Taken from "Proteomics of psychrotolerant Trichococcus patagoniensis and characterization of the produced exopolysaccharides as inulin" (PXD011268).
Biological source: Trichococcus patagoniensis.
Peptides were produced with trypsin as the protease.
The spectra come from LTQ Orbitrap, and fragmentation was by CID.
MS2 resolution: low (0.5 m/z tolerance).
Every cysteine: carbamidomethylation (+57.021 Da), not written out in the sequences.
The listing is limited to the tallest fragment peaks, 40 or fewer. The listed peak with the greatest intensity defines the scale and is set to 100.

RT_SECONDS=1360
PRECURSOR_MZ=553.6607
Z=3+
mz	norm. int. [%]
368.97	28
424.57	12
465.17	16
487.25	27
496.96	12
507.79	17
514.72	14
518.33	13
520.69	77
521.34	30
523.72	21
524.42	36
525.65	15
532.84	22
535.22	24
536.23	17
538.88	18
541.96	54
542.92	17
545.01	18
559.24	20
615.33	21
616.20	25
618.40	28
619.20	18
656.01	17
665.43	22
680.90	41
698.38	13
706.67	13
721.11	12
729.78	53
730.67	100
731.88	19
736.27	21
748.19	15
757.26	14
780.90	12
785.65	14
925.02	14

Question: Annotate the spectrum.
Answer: 487.25: y14³⁺ | 520.69: y15³⁺ | 521.34: b10²⁺ | 559.24: y11²⁺ | 615.33: b12²⁺ | 618.40: y6 | 656.01: b13-H2O²⁺ | 729.78: y14²⁺ | 757.26: b15²⁺

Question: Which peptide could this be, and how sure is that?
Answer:
#1 VTVKDKGAEITSVIAK | 0.99

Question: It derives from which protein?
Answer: Galactose mutarotase-like enzyme (C8U37_10823, A0A2T5IKV4), residues 12 to 27.

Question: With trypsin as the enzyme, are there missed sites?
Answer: Missed after K4 and K6; count 2.

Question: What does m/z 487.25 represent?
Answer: m/z 487.25 is identified as y14³⁺, representing the last 14 residues (VKDKGAEITSVIAK), charge 3+.